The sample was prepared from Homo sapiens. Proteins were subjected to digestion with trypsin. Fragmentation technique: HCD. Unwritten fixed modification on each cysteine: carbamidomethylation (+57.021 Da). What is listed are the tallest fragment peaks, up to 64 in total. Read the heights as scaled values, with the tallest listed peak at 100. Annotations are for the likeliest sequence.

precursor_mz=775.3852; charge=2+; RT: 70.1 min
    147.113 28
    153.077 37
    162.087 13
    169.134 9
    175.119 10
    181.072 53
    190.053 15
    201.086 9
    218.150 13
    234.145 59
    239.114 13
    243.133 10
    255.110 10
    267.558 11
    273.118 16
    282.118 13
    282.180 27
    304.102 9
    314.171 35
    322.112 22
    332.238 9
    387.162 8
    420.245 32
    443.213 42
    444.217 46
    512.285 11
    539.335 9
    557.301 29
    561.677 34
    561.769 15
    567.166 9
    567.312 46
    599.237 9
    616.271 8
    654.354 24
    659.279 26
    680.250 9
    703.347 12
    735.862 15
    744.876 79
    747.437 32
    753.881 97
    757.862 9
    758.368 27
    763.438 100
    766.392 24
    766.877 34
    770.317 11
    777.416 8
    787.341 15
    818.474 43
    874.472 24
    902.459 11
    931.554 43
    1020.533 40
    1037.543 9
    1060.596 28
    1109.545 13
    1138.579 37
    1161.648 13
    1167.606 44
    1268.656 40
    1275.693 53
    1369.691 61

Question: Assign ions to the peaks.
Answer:
147.113  y1
234.145  y2
420.245  y4
567.312  y5
763.438  y7
1020.533  y9
1167.606  y10
1268.656  y11
1369.691  y12
181.072  b1
282.118  b2
659.279  b5
787.341  b6
874.472  y8-NH3
770.317  b6-NH3
153.077  a1
766.392  prec-H2O++
766.877  prec-NH3++

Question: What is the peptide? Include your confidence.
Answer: (+43.01)-HTTFEQPVFSVSK 99%

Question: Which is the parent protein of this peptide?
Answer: Dual specificity protein kinase TTK (TTK, P33981), residues 422 to 434.